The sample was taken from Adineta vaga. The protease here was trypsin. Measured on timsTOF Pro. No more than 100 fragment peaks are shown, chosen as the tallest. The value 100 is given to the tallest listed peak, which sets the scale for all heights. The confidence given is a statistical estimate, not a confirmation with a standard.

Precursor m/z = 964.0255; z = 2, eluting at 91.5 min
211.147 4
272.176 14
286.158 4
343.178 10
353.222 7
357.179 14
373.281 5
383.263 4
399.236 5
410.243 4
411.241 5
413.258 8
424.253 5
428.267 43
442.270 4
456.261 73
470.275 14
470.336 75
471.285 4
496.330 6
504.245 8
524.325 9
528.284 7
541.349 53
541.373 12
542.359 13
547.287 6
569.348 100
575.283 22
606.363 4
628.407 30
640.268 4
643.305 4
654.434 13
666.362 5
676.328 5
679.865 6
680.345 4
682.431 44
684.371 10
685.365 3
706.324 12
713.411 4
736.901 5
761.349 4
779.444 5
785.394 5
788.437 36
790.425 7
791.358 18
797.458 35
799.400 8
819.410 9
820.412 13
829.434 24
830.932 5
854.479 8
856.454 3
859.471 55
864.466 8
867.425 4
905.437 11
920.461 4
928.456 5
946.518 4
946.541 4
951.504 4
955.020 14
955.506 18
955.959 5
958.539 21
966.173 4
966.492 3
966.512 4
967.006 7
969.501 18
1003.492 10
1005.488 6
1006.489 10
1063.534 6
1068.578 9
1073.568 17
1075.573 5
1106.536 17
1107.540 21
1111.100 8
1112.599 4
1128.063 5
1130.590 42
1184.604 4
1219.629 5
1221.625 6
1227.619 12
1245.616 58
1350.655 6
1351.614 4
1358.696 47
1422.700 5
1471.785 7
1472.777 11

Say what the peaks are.
| m/z | ion |
|---|---|
| 211.147 | int. PL |
| 286.158 | int. VW |
| 343.178 | int. GVW |
| 373.281 | y3+ |
| 413.258 | int. WIL |
| 428.267 | a4+ |
| 456.261 | b4+ |
| 470.336 | y4+ |
| 528.284 | y10-H2O++ |
| 541.349 | a5+ |
| 541.373 | y5+ |
| 569.348 | b5+ |
| 628.407 | y6+ |
| 654.434 | a6+ |
| 679.865 | y13++ |
| 682.431 | b6+ |
| 779.444 | b7-H2O+ |
| 788.437 | y7+ |
| 797.458 | b7+ |
| 829.434 | y15++ |
| 854.479 | b8+ |
| 859.471 | y8+ |
| 951.504 | b9-H2O+ |
| 955.020 | parent-H2O++ |
| 955.506 | parent-NH3++ |
| 958.539 | y9+ |
| 969.501 | b9+ |
| 1068.578 | b10+ |
| 1073.568 | y10+ |
| 1130.590 | y11+ |
| 1227.619 | y12-H2O+ |
| 1245.616 | y12+ |
| 1358.696 | y13+ |
| 1471.785 | y14+ |
| 1472.777 | y14+ 13C |

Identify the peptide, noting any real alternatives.
1) LGVWILDGDVAC[+57.0215]SAPLLK, firm

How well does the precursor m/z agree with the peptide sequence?
theoretical_mz=964.0215; error=+4.1 ppm.

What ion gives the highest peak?
m/z 569.348 is identified as b5+, representing the first 5 residues (LGVWI), charge 1+.

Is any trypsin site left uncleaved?
It has none.

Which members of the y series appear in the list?
y3, y4, y5, y6, y7, y8, y9, y10, y11, y12, y13, y14 and y15.